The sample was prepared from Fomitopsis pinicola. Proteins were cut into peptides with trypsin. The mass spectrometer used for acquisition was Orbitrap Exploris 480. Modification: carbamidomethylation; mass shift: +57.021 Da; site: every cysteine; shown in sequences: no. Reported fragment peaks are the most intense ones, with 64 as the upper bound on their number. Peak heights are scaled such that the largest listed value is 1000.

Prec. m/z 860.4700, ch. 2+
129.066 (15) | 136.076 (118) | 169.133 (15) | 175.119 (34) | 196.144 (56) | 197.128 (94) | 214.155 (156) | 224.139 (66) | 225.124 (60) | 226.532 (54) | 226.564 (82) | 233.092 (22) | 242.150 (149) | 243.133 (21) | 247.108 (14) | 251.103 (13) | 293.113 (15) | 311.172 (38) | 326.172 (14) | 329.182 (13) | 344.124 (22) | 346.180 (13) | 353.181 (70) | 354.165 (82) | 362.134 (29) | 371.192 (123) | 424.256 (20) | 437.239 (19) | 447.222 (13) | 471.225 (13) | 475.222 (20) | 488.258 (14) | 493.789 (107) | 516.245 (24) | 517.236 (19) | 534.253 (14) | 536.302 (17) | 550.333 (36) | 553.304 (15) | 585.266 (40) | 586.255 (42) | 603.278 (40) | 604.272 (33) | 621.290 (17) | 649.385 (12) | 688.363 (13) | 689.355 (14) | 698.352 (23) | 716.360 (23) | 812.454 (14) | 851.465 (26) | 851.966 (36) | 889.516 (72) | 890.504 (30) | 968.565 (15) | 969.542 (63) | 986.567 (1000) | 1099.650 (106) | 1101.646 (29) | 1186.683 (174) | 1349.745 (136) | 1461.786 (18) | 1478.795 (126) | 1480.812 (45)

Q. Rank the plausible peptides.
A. QLEYSLPPLEVLYR
Probability correct: 99%

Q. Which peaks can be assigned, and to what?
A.
  136.076 imm. Y
  175.119 y1
  214.155 a2
  224.139 b2-H2O
  225.124 b2-NH3
  233.092 internal YS-H2O
  242.150 b2
  243.133 internal LE
  251.103 internal YS
  293.113 internal EY
  353.181 b3-H2O
  354.165 b3-NH3
  371.192 b3
  437.239 internal PPLE
  493.789 y8²⁺
  516.245 b4-H2O
  517.236 b4-NH3
  534.253 b4
  550.333 y4
  603.278 b5-H2O
  621.290 b5
  716.360 b6-H2O
  851.465 p-H2O²⁺
  851.966 p-NH3²⁺
  889.516 y7
  968.565 y8-H2O
  969.542 y8-NH3
  986.567 y8
  1099.650 y9
  1186.683 y10
  1349.745 y11
  1478.795 y12

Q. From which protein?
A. L-lactate dehydrogenase (cytochrome) (DAEQUDRAFT_700767, A0A165UDI9, Daedalea quercina), residues 393 to 406; it is shared, with other genes numbering 1.

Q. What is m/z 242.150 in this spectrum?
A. That's b2 at m/z 242.150, in other words the first 2 residues (QL), charge 1+.